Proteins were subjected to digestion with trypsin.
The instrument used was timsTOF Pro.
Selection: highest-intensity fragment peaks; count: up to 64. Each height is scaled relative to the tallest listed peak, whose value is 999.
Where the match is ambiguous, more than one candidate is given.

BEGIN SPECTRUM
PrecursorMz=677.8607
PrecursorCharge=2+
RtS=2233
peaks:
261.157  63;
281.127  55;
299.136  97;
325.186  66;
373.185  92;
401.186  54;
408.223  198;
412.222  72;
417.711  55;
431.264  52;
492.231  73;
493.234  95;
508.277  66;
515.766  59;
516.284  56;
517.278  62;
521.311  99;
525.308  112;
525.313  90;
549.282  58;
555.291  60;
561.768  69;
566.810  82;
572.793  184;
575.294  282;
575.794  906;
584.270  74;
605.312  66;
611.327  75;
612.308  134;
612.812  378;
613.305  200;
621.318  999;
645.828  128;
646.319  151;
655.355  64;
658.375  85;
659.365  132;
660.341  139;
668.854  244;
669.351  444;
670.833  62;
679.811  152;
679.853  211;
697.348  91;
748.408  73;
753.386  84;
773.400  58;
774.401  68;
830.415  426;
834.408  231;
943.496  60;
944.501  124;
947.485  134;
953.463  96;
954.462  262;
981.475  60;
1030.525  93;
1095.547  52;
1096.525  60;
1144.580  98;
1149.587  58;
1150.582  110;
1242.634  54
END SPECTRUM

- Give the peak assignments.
  261.157: y2 +NK
408.223: y3 +F
521.311: y4 +I
658.375: y5 +H
773.400: y6 +D
830.415: y7 +G
943.496: y8 +L
1030.525: y9 +S
515.766: y9 2+
1144.580: y10 +N
572.793: y10 2+
621.318: y11 2+ +P
325.186: b3 +LPN
412.222: b4 +S
525.308: b5 +L
697.348: b7 +GD
834.408: b8 +H
417.711: b8 2+
947.485: b9 +I
612.308: y11-H2O 2+
612.812: y11-NH3 2+
508.277: b5-NH3
668.854: precursor-H2O 2+
669.351: precursor-NH3 2+
281.127: int PNS-H2O
299.136: int PNS
584.270: int PNSLGD

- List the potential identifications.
  LPNSLGDHIFNK [firm, 99%]

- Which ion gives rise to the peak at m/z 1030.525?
  Ion: y9. m/z: 1030.525. Corresponds to the last 9 residues (SLGDHIFNK), charge 1+.

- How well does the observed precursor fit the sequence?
  Calculation gives m/z 677.8593, hence an error of +2.0 ppm.

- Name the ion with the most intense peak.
  m/z 621.318, ion y11 2+, the last 11 residues (PNSLGDHIFNK), charge 2+.